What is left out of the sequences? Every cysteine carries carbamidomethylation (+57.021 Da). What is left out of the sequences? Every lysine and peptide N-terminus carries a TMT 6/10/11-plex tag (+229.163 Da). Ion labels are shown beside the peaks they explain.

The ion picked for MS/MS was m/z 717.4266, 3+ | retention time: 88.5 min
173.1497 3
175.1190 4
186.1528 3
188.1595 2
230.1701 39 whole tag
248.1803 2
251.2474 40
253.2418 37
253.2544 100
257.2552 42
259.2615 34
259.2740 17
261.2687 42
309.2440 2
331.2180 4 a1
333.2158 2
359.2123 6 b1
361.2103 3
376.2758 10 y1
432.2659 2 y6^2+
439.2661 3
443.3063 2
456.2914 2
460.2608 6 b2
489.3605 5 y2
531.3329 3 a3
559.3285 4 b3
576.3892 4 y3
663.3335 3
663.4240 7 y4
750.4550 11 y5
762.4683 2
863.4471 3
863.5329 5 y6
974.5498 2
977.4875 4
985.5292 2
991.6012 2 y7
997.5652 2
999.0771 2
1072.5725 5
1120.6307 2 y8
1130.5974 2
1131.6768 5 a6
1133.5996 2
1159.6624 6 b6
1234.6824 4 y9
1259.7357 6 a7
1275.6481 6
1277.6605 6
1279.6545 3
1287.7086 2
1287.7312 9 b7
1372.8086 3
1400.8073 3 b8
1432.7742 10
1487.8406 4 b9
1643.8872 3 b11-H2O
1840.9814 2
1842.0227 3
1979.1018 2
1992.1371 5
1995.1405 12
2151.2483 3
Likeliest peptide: ETVKNEQLSSSLK, 99%
PTMs: only the fixed ones | Elemental formula: C85[13C]12H167N20[15N]3O30 | Error: +0.8 ppm | Bonds covered: 12 of 12 | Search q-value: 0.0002 | Source protein: Probable glutamine--tRNA ligase (MGAL_10B092239B, A0A8B6FWA8) | Position in protein: 22-34 | Neutral mass: 2149.258 Da | Residues the ladder does not order: none

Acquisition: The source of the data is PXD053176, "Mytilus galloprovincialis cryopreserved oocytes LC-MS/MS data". The material is from Mytilus galloprovincialis. Sample details: material: oocytes; multiplexed conditions: seawater control, DMSO 1.5 M, ethylene glycol 1.5 M, each cryoprotectant with flash freezing or monitored slow freezing; fraction: 5. The protein sample was treated with trypsin for digestion. Spectra from LTQ Orbitrap Elite.